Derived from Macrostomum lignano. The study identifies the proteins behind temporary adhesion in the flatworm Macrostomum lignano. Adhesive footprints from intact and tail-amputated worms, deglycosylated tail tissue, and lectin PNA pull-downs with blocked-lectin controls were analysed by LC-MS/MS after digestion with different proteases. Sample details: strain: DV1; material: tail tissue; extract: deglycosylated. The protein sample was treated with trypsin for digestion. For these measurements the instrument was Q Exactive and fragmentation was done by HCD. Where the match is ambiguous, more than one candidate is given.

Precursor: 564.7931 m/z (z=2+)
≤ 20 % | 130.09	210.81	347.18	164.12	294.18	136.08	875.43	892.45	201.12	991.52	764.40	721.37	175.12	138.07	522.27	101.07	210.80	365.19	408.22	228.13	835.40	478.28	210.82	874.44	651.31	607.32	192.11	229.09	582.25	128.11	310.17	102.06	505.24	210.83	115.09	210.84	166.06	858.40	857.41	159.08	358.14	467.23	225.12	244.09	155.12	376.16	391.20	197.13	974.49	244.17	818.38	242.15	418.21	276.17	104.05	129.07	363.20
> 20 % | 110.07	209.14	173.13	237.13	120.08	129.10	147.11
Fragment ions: y1+ 147.11, y2+ 294.18, y3+ 408.22, y4+ 522.27, y5+ 651.31, y6+ 764.40, y7+ 892.45, y8+ 991.52, b2+ 237.13, b3+ 365.19, b4+ 478.28, b5+ 607.32, b6+ 721.37, b7+ 835.40, b7++ 418.21, y1-H2O+ 129.10, y1-NH3+ 130.09, y2-H2O+ 276.17, y3-NH3+ 391.20, y4-NH3+ 505.24, y7-H2O+ 874.44, y7-NH3+ 875.43, y8-NH3+ 974.49, b3-H2O+ 347.18, b7-NH3+ 818.38, a2+ 209.14, internal VQ 228.13, internal NN 229.09, internal QL 242.15, internal EN 244.09, internal ENN 358.14, internal NNF 376.16, Imm-Q 101.07, Imm-E 102.06, Imm-H 110.07, Imm-F 120.08
Best hit: HVQLENNFK
Probability: 99%
Elemental formula: C50H77N15O15
Monoisotopic mass: 1127.5724 Da
Error: -0.6 ppm
Intensity explained: 75%
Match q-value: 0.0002
Observed mass: 1127.572 Da